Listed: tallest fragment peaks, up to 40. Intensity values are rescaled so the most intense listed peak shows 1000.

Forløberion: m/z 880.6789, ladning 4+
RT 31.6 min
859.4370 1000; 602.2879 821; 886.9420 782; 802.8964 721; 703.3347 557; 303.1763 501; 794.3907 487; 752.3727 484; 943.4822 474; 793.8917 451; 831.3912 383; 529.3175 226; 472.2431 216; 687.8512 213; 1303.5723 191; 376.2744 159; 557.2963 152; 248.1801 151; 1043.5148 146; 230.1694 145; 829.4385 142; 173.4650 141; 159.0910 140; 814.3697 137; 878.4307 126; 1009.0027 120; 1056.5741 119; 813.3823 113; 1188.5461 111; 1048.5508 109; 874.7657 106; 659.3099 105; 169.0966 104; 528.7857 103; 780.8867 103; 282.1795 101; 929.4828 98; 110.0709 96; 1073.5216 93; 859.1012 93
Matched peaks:
602.2879 y(5)
886.9420 b(14) 2+
802.8964 b(12) 2+
703.3347 y(6)
303.1763 y(2)
794.3907 b(12)-NH3 2+
752.3727 b(11) 2+
943.4822 b(6)
793.8917 b(12)-H2O 2+
831.3912 y(7)
529.3175 b(3)
472.2431 b(6) 2+
687.8512 b(10) 2+
1303.5723 y(11)
557.2963 b(8) 2+
1043.5148 b(17)-H2O 2+
230.1694 whole tag
829.4385 b(5)
814.3697 y(7)-NH3
878.4307 b(14)-NH3 2+
1009.0027 b(16) 2+
1056.5741 b(7)
813.3823 y(7)-H2O
1188.5461 y(10)
169.0966 int(PA)
528.7857 b(7) 2+
282.1795 int(PAL)
110.0709 immonium H
1073.5216 y(9)
Plausible peptides:
* [TMT6plex]-AIDYHNLGFNETPALMSIDDELQTPSDQR | 0.99
Modifications: a TMT 6/10/11-plex tag on the N-terminus
Calculated mass: 3518.6827 Da
Protein's organism: Chaetomium thermophilum
Neutral mass: 3518.686 Da

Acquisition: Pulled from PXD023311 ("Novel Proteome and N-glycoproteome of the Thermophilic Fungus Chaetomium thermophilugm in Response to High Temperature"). The sample comes from Thermochaetoides thermophila. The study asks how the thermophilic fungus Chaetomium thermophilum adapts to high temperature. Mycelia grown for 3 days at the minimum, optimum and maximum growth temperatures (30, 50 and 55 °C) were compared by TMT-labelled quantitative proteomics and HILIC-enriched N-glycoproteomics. Sample conditions: strain: CGMCC 3.17990; material: mycelium; medium: CCM medium; time: 3 days growth; temperature: 30, 50 and 55 °C mixed in one TMT set; fraction: 10. The protease here was trypsin. Precursors were fragmented using HCD; instrument: Q Exactive Plus.